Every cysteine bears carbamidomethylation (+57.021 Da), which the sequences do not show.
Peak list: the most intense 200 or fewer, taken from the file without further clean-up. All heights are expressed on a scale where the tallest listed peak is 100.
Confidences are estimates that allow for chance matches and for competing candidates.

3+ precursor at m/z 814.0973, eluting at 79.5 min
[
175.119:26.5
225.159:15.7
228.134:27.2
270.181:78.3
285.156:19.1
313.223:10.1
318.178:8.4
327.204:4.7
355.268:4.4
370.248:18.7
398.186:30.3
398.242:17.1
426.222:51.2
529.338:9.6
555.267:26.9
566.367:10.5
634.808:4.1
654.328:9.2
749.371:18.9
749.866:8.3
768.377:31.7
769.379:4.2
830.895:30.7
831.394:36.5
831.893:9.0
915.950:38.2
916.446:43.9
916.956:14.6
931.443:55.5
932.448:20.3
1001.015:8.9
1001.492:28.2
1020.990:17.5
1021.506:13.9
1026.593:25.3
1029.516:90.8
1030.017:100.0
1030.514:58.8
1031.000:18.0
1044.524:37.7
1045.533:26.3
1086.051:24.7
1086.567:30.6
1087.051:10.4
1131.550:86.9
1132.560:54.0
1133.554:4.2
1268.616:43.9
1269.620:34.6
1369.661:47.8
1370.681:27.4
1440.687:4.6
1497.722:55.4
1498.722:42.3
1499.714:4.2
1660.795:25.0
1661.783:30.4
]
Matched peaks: 175.119 is y1, 228.134 is int. IGG, 270.181 is b3, 285.156 is int. GGLG, 426.222 is y4, 555.267 is y5, 634.808 is y11++, 654.328 is y6, 749.371 is y14++, 749.866 is y14++ M+1, 768.377 is y7, 769.379 is y7 M+1, 830.895 is y15++, 831.394 is y15++ M+1, 831.893 is y15++ M+2, 915.950 is y17++, 916.446 is y17++ M+1, 916.956 is y17++ M+2, 931.443 is y8, 932.448 is y8 M+1, 1001.015 is y19++, 1020.990 is y20-NH3++, 1029.516 is y20++, 1030.017 is y20++ M+1, 1030.514 is y20++ M+2, 1044.524 is y9, 1045.533 is y9 M+1, 1086.051 is y21++, 1131.550 is y10, 1132.560 is y10 M+1, 1133.554 is y10 M+2, 1268.616 is y11, 1269.620 is y11 M+1, 1369.661 is y12, 1440.687 is y13, 1497.722 is y14, 1498.722 is y14 M+1, 1499.714 is y14 M+2, 1660.795 is y15
Interpretation: VGIIGGLGLYGATHSLYNVEGGHR, probability 99%
Modified residues: none
Calculated monoisotopic mass: 2439.2659 Da
Intensity explained: 81%
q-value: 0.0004
Residues the ladder does not order: V1-I3, G6-L7, G8-L9, G21-H23

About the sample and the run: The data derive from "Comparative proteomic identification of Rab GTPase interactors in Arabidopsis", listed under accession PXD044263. Sample source (organism): Arabidopsis thaliana. Experimental condition: strain: Col-0; material: roots; treatment: naphthyl acetic acid; dose: 5 µM; time: 3 days after treatment (17 days growth); medium: 0.3x Murashige and Skoog, 1% sucrose, liquid; extract: anti-GFP co-immunoprecipitation of crosslinked microsomes. enzyme=trypsin. Instrument: Q Exactive.